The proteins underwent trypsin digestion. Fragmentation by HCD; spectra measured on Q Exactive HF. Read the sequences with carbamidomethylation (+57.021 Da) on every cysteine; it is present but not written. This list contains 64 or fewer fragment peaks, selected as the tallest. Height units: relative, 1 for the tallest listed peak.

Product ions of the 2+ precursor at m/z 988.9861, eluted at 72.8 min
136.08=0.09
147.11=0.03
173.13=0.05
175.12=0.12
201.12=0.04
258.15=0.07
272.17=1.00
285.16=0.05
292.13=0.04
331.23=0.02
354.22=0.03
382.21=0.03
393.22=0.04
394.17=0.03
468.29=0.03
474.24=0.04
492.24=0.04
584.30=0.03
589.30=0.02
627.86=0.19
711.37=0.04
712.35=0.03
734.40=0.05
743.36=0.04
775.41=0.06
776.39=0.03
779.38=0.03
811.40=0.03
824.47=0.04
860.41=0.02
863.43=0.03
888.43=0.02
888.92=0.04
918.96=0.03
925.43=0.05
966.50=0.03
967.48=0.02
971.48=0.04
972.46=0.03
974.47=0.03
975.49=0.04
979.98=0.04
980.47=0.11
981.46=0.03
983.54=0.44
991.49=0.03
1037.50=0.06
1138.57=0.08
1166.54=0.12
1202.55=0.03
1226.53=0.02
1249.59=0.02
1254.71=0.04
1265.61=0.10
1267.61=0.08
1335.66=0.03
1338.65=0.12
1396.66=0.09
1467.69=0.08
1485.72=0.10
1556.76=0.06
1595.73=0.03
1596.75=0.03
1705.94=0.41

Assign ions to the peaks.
{"136.08": "immonium Y", "147.11": "y1+", "173.13": "a2+", "201.12": "b2+", "258.15": "b3+", "292.13": "int. GYA", "331.23": "y3+", "468.29": "y4+", "474.24": "b5-H2O+", "492.24": "b5+", "734.40": "y6+", "743.36": "y12++", "860.41": "y14++", "863.43": "y7+", "888.92": "y15++", "974.47": "y8-NH3+", "979.98": "precursor-H2O++", "980.47": "precursor-NH3++", "991.49": "y8+", "1138.57": "y9+", "1226.53": "b11-NH3+", "1249.59": "y10-H2O+", "1267.61": "y10+", "1338.65": "y11+", "1467.69": "y12-H2O+", "1485.72": "y12+", "1556.76": "y13+"}

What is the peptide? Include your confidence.
SLGYAFAEFQEHEHALK
Match probability: 99%

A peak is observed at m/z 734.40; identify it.
The ion observed at m/z 734.40 is y6+. It represents the last 6 residues (HEHALK), charge 1+.

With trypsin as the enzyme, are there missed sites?
The peptide contains none.

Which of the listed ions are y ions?
y1, y3, y4, y6, y7, y8, y9, y10, y11, y12, y13, y14 and y15.

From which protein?
RNA-binding protein 28 (RBM28, Q9NW13), residues 539 to 555.